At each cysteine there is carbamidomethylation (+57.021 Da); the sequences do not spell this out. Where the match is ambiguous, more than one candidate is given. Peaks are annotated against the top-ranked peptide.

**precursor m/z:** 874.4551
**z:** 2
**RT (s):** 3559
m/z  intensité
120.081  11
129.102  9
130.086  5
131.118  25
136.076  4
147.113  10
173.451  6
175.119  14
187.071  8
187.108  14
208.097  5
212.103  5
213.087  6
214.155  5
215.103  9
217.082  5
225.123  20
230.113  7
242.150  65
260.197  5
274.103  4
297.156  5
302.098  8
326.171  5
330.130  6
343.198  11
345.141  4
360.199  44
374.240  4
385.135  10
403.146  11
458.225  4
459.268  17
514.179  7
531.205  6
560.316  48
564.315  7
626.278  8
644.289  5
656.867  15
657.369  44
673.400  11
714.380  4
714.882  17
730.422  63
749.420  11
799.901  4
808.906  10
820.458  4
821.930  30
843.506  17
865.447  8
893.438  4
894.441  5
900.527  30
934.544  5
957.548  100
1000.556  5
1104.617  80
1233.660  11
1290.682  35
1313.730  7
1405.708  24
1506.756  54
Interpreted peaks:
175.12  y1
360.20  y3
459.27  y4
560.32  y5
673.40  y6
730.42  y7
843.51  y8
900.53  y9
957.55  y10
1104.62  y11
1233.66  y12
1290.68  y13
1405.71  y14
1506.76  y15
242.15  b2
343.20  b3
458.23  b4
644.29  b6
808.91  y16-H2O++
225.12  b2-NH3
326.17  b3-NH3
626.28  b6-H2O
214.16  a2
865.45  parent-H2O++
187.07  int GE
212.10  int QT-H2O
217.08  int TD
230.11  int QT
274.10  int TDG
302.10  int DGE
345.14  int QTD
403.15  int TDGE
120.08  immonium F
Sequences that fit: {"IQTDGEFGGLGITVGQR": "confident"}
Mods: none
Chemical formula: C75H122N22O26
Theoretical neutral mass: 1746.8901 Da
Precursor mass error: +3.2 ppm
Explained intensity: 72%
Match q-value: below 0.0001
From protein: Carboxy-terminal-processing protease (prc2, A0AA86DYI4)
Residues: 94-110
Measured neutral mass: 1746.896 Da

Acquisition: Species listed for the study: Sulfurospirillum multivorans and Sulfurospirillum cavolei NBRC 109482. Cells lysed by bead mill; crude extract run briefly into SDS gel, band excised, reduced, alkylated, trypsin digested, ZipTip desalted; nano-LC C18 90 min gradient, Orbitrap Fusion DDA with HCD. Conditions of this sample: material: cells; extract: crude extract, short SDS gel cleanup. For digestion, trypsin was used. The fragmentation method was HCD, and the measurements were made on Orbitrap Fusion.